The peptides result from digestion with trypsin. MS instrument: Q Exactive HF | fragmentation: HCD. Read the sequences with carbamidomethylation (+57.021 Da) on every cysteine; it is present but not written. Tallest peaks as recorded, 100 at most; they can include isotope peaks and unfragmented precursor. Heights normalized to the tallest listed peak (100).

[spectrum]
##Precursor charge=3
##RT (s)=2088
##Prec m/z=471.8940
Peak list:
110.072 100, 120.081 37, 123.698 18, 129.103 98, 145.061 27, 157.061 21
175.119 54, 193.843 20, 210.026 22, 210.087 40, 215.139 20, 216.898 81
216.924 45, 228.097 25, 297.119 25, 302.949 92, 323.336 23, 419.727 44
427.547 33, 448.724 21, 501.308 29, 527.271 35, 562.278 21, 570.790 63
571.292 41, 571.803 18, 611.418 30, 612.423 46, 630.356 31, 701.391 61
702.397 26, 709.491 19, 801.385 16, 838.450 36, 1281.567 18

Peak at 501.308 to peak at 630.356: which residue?
The gap is 129.048, which matches glutamate (E), residue mass 129.043.

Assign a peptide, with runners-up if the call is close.
DGTSSQHAENLVR (confidence 0.99)

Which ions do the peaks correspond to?
110.072 is imm H, 145.061 is a(2), 175.119 is y(1), 419.727 is y(7)²⁺, 501.308 is y(4), 527.271 is y(9)²⁺, 562.278 is y(10)-NH3²⁺, 570.790 is y(10)²⁺, 571.292 is y(10)²⁺ iso1, 630.356 is y(5), 701.391 is y(6), 702.397 is y(6) iso1, 838.450 is y(7)

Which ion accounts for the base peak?
The annotation at m/z 110.072 is imm H, which stands for the immonium ion of histidine.

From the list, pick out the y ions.
y1, y4, y5, y6, y7, y9 and y10.